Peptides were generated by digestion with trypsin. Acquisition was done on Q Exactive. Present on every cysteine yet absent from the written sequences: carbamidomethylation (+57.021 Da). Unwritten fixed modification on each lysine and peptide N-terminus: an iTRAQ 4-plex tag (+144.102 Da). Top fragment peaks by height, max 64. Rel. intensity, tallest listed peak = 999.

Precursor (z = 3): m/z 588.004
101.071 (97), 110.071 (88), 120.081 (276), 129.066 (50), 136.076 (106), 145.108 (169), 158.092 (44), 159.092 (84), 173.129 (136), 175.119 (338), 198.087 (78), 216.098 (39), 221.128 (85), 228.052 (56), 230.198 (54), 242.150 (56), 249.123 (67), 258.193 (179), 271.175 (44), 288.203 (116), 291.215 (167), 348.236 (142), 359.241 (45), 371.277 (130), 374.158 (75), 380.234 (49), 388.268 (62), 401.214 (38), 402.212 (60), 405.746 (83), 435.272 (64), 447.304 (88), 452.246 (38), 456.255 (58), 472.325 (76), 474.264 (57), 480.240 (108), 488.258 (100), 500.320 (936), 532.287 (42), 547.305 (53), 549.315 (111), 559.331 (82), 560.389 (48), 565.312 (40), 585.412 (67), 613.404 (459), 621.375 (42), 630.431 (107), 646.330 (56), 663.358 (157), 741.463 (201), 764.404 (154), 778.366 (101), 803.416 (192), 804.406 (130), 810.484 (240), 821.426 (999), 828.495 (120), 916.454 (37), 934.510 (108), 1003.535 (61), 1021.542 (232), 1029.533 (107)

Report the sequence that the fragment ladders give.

A neutral mass of 1760.990 Da follows from the precursor at m/z 588.004 with charge 3+.

y series, C-terminal residue first, counted from water plus a proton (19.018):
y1 175.119: +156.101 = R
y2 288.203: +113.084 = L/I
y3 435.272: +147.069 = F
y4 549.315: +114.043 = N
y5 663.358: +114.043 = N
y6 764.404: +101.046 = T
y7 821.426: +57.022 = G
y8 934.510: +113.084 = L/I
y9 1021.542: +87.032 = S
MH+ exceeds the last y ion by 740.46, corresponding to a gap (residues unknown)

b series, read from the N-terminus, beginning at a proton (1.007):
b1 258.193: +257.186 = L/I with the terminal +144.10
b2 371.277: +113.084 = L/I
b3 500.320: +129.043 = E
b4 613.404: +113.084 = L/I
b5 741.463: +128.059 = Q
b6 828.495: +87.032 = S

The matched sequence, LLELQSIGTNNFLR, has a theoretical mass of 1760.991 Da. The steps do not tell L from I, so the letters chosen there are not shown by the ladders.

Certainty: near certain, 99%
Peak annotations: 175.12 (y1); 288.20 (y2); 435.27 (y3); 549.32 (y4); 663.36 (y5); 764.40 (y6); 821.43 (y7); 934.51 (y8); 1021.54 (y9); 258.19 (b1); 371.28 (b2); 500.32 (b3); 613.40 (b4); 741.46 (b5); 828.50 (b6); 158.09 (y1-NH3); 271.18 (y2-NH3); 532.29 (y4-NH3); 646.33 (y5-NH3); 803.42 (y7-H2O); 804.41 (y7-NH3); 402.21 (y7-H2O++); 1003.54 (y9-H2O); 810.48 (b6-H2O); 230.20 (a1); 472.33 (a3); 585.41 (a4); 198.09 (internal QS-H2O); 216.10 (internal QS); 242.15 (internal LQ); 101.07 (immonium Q); 120.08 (immonium F); 145.11 (intact tag)